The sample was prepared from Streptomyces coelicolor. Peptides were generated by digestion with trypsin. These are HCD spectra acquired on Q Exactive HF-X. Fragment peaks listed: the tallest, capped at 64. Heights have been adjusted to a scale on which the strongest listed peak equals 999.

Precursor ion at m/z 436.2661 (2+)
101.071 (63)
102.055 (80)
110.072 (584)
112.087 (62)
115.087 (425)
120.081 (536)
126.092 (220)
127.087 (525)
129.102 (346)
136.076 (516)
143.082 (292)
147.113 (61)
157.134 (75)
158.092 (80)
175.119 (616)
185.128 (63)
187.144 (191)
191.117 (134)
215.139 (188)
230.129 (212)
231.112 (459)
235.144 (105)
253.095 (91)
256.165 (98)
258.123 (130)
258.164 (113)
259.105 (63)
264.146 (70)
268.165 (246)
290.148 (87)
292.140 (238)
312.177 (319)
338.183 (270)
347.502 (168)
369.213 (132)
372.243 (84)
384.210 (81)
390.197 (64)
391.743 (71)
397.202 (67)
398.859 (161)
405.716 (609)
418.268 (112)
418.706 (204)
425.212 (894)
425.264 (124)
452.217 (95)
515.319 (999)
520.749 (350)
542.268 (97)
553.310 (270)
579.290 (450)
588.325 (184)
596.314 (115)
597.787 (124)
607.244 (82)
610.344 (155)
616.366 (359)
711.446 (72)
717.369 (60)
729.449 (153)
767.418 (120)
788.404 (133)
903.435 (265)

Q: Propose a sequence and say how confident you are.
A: AALTPK(ac)TK 99%

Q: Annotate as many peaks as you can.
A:
* 515.319 = y(4)
* 115.087 = a(2)
* 616.366 = y(5)
* 129.102 = y(1)-H2O
* 143.082 = b(2)
* 126.092 = imm K(ac)-NH3
* 729.449 = y(6)
* 258.164 = y(4)^2
* 418.268 = y(3)
* 256.165 = b(3)
* 711.446 = y(6)-H2O
* 391.743 = y(7)-H2O^2
* 147.113 = y(1)

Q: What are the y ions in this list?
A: y1, y3, y4, y5 and y6.